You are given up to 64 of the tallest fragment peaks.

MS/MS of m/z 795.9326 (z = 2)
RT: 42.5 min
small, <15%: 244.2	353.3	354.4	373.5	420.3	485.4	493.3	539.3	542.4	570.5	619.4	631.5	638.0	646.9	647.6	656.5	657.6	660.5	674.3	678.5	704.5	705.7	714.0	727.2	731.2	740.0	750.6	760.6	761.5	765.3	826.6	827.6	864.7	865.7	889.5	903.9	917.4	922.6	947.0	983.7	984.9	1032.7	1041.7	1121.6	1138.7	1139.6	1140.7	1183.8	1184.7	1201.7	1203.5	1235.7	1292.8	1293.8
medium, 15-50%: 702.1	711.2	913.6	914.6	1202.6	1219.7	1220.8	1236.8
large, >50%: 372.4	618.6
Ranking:
  GLQGPPGASGLNGIPGAK, probability 0.99
Modifications: none | Elemental formula: C69H115N21O22 | Calculated mass: 1589.8526 Da | Backbone bonds with an ion: 11 of 17 | Neutral mass: 1589.851 Da
Ions assigned: 372.4 = y4, 373.5 = y4 isotope, 485.4 = y5, 542.4 = y6, 618.6 = y14++, 646.9 = y15++, 656.5 = y7, 660.5 = b8-H2O, 678.5 = b8, 702.1 = y16-H2O++, 711.2 = y16++, 826.6 = y9, 827.6 = y9 isotope, 913.6 = y10, 914.6 = y10 isotope, 1041.7 = y12, 1121.6 = y13-NH3, 1138.7 = y13, 1139.6 = y13 isotope, 1201.7 = b14-H2O, 1202.6 = b14-NH3, 1203.5 = b14-NH3 isotope, 1219.7 = b14, 1220.8 = b14 isotope, 1235.7 = y14, 1292.8 = y15, 1293.8 = y15 isotope

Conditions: The origin of the sample is Drosophila melanogaster. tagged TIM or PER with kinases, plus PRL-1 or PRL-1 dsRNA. The sample: strain: S2; material: cells, immunoprecipitated gel band. Protease: trypsin. Acquisition: CID on LTQ Orbitrap Elite. Fragment masses are of low resolution, good to about 0.5 m/z.